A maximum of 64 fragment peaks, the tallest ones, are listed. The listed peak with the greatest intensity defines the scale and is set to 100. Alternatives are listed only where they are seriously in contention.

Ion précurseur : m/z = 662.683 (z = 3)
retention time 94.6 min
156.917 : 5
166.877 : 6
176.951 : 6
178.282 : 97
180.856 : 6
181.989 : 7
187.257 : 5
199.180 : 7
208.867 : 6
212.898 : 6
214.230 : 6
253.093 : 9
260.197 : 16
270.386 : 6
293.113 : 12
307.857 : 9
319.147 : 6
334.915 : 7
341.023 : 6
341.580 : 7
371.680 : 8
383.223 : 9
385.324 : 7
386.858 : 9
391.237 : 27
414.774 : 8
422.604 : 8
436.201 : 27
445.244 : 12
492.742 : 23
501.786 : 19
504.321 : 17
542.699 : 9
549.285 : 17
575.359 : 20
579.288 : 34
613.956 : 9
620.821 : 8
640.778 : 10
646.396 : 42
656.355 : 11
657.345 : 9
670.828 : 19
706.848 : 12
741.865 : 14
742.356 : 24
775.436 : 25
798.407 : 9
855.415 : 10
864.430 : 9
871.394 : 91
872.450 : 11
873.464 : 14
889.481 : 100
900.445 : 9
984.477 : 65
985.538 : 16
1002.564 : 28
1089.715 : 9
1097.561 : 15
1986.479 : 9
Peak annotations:
260.197 y2 +IK
391.237 y3 +M
504.321 y4 +I
575.359 y5 +A
646.396 y6 +A
775.436 y7 +E
889.481 y8 +N
445.244 y8^2
1002.564 y9 +L
501.786 y9^2
253.093 b2 +DH
579.288 b6
742.356 b7 +Y
371.680 b7^2
871.394 b8 +E
436.201 b8^2
984.477 b9 +L
492.742 b9^2
1097.561 b10 +L
549.285 b10^2
670.828 b12^2 +NE
741.865 b14^2 +AA
798.407 b15^2 +I
872.450 y8-17
985.538 y9-17
855.415 b16-17^2
293.113 internal-YE
Rank 1: DHVGAVYELLNEAAIMIK
Confidence: very strong, 99%
Modifications: none | Molecular formula: C89H144N22O27S | Intensity explained: 67% | Cleavages seen: 12 of 17 | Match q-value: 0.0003 | Protein's organism: Bacillus subtilis | Precursor neutral mass: 1985.027 Da | Stretches of unproven order: D1-H2, V3-V6, I17-K18

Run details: Material from Bacillus subtilis subsp. subtilis str. 168 was analysed. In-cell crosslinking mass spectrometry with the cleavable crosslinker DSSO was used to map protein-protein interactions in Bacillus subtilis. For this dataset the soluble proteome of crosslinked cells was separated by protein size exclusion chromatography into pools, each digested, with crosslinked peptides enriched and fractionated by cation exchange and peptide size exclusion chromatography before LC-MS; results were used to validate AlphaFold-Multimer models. Sample conditions: strain: 168; material: cells, soluble proteome; treatment: in-cell crosslinking with DSSO; extract: crosslinked peptides enriched by cation exchange and size exclusion chromatography. Proteins were cut into peptides with trypsin. Data were collected on Orbitrap Fusion Lumos.